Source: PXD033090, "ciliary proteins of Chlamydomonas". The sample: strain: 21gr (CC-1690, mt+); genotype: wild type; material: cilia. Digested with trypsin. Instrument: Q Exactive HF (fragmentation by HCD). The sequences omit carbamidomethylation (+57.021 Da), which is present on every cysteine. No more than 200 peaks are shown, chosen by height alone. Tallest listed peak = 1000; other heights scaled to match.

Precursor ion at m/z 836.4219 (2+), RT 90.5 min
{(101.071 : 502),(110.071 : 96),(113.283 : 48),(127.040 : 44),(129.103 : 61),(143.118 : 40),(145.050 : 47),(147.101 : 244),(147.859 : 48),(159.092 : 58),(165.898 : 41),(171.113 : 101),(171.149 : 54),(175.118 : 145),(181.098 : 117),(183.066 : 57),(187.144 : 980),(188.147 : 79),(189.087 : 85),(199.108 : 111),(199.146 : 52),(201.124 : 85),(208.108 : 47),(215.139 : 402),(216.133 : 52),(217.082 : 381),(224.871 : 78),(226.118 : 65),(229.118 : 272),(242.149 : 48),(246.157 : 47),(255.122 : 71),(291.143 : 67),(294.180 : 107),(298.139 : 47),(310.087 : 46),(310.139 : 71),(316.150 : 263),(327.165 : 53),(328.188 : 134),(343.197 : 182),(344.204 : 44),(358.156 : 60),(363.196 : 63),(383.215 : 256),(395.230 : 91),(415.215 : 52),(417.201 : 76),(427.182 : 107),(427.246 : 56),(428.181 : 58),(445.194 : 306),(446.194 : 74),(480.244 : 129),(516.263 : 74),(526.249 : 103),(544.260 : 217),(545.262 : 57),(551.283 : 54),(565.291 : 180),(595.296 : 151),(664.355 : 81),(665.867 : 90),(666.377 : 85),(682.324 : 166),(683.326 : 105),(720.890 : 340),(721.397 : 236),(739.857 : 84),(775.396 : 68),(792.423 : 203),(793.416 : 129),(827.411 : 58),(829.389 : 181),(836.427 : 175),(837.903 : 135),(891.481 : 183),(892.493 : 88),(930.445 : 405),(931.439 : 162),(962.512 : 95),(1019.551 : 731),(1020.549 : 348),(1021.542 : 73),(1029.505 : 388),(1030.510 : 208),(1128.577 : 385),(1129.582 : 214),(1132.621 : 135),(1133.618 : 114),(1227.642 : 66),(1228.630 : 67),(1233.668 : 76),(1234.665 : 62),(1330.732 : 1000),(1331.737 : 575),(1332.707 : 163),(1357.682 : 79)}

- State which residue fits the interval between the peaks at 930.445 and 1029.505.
  The spacing of 99.060 matches valine (V), whose residue mass is 99.068.

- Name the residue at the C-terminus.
  Arginine, symbol R.

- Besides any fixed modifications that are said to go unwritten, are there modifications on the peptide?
  No modification to report.

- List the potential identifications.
  SEVEVVVTFSPDHAR - 99%

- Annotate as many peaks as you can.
  930.445 -> y8, 1029.505 -> y9, 1128.577 -> y10, 217.082 -> b2, 445.194 -> b4, 316.150 -> b3, 383.215 -> y3, 544.260 -> b5, 1129.582 -> y10 13C, 1030.510 -> y9 13C, 829.389 -> y7, 682.324 -> y6, 595.296 -> y5, 175.118 -> y1, 328.188 -> int VEV, 427.182 -> b4-H2O, 683.326 -> y6 13C, 526.249 -> b5-H2O, 110.071 -> immonium H, 189.087 -> a2, 516.263 -> a5, 446.194 -> b4 13C, 1227.642 -> y11, 827.411 -> precursor-H2O 2+, 545.262 -> b5 13C, 246.157 -> y2, 298.139 -> b3-H2O

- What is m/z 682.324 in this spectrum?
  The ion observed at m/z 682.324 is y6. It represents the last 6 residues (SPDHAR), charge 1+.

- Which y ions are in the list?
  y1, y2, y3, y5, y6, y7, y8, y9, y10 and y11.

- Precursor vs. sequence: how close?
  Theoretical m/z 836.4205; mass error +1.7 ppm.

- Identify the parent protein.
  Uncharacterized protein (CHLRE_01g025400v5, A0A2K3E6E5), residues 422 to 436.